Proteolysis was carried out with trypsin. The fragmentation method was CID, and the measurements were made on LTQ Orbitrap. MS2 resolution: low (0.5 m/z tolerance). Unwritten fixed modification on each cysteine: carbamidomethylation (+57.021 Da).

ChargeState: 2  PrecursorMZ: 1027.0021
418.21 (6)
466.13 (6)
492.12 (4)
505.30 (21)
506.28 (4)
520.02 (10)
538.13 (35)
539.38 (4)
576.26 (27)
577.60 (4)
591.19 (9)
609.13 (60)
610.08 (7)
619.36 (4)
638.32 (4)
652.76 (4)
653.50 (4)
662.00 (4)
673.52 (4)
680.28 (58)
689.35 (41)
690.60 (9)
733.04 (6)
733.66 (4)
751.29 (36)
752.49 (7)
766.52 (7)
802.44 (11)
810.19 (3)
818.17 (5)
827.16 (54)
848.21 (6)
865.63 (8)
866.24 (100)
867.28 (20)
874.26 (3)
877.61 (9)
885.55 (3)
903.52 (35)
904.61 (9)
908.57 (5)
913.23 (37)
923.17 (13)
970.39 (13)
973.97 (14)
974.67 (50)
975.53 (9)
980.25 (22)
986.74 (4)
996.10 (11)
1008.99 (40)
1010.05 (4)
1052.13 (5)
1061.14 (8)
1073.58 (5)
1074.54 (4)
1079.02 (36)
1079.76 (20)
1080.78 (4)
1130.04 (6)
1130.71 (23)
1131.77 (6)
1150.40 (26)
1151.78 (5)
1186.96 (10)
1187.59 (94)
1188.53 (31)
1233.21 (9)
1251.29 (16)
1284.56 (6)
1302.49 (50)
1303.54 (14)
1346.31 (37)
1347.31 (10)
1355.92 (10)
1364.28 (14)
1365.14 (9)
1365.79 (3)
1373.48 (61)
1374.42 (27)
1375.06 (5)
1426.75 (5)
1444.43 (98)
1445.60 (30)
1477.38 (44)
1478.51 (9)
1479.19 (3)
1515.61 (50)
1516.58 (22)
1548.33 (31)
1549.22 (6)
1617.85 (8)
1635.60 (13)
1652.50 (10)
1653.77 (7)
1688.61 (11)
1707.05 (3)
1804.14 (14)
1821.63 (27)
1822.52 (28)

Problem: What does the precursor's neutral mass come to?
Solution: Neutral mass = 2 × (m/z − 1.00728) = 2051.990 Da.

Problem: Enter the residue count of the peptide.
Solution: It contains 22 residues.

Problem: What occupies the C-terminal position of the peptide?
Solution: Arginine, symbol R.

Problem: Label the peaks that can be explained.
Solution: 418.21 (y(4)), 505.30 (y(5)), 576.26 (y(6)), 689.35 (y(7)), 802.44 (y(8)), 903.52 (y(9)), 974.67 (y(10)), 1073.58 (y(11)), 1130.71 (y(12)), 1187.59 (y(13)), 1302.49 (y(14)), 1373.48 (y(15)), 1444.43 (y(16)), 1515.61 (y(17)), 1652.50 (y(18)), 827.16 (y(18)²⁺), 877.61 (y(19)²⁺), 913.23 (y(20)²⁺), 970.39 (y(21)²⁺), 538.13 (b(5)), 609.13 (b(6)), 680.28 (b(7)), 751.29 (b(8)), 866.24 (b(9)), 923.17 (b(10)), 980.25 (b(11)), 1150.40 (b(13)), 1251.29 (b(14)), 1364.28 (b(15)), 1477.38 (b(16)), 1635.60 (b(18)), 1821.63 (b(20)), 1284.56 (y(14)-H2O), 520.02 (b(5)-H2O), 591.19 (b(6)-H2O), 662.00 (b(7)-H2O), 733.04 (b(8)-H2O), 848.21 (b(9)-H2O), 1617.85 (b(18)-H2O), 1688.61 (b(19)-H2O), 506.28 (y(5) isotope), 610.08 (b(6) isotope), 867.28 (b(9) isotope), 904.61 (y(9) isotope), 975.53 (y(10) isotope), 1131.77 (y(12) isotope), 1188.53 (y(13) isotope), 1303.54 (y(14) isotope), 1365.14 (b(15) isotope), 1374.42 (y(15) isotope), 1445.60 (y(16) isotope), 1478.51 (b(16) isotope), 1516.58 (y(17) isotope), 1822.52 (b(20) isotope)

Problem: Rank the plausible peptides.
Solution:
#1 [+42.0106]-ADATHAAADGGVATILASADGR (confidence 99%)

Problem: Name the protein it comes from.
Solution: Probable nucleoredoxin 1-2 (Os03g0405900, Q7Y0F2), residues 2 to 23.